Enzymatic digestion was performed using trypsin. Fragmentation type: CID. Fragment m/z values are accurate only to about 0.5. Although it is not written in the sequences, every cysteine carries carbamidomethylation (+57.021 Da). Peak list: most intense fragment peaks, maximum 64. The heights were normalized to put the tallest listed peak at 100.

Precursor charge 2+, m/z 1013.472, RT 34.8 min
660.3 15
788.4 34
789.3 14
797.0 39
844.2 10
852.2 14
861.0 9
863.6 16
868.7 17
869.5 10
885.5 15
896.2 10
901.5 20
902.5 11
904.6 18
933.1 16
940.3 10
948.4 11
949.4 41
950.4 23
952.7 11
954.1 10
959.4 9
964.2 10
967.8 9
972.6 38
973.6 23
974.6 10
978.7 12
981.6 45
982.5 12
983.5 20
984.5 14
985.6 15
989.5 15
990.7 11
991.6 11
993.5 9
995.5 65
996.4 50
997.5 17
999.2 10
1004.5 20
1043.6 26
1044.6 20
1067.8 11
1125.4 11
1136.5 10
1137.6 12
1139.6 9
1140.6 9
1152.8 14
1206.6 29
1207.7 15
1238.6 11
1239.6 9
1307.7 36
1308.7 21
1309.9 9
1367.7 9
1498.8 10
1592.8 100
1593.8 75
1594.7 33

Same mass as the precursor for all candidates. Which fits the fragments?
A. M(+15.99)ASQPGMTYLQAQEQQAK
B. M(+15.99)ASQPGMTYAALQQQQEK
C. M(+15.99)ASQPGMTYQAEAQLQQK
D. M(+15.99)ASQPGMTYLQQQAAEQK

M(+15.99)ASQPGMTYAALQQQQEK (B). Number of matched b and y ions: 9 for A, 15 for B, 10 for C and 9 for D.

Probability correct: 99%
What each peak is:
660.3: y5
788.4: y6
789.3: y6 iso1
797.0: y14(2+)
861.0: y15(2+)
901.5: y7
902.5: y7 iso1
904.6: y16(2+)
972.6: y8
973.6: y8 iso1
983.5: b9
984.5: b9 iso1
1004.5: parent-18(2+)
1043.6: y9
1044.6: y9 iso1
1206.6: y10
1207.7: y10 iso1
1238.6: b12
1239.6: b12 iso1
1307.7: y11
1308.7: y11 iso1
1592.8: y14
1593.8: y14 iso1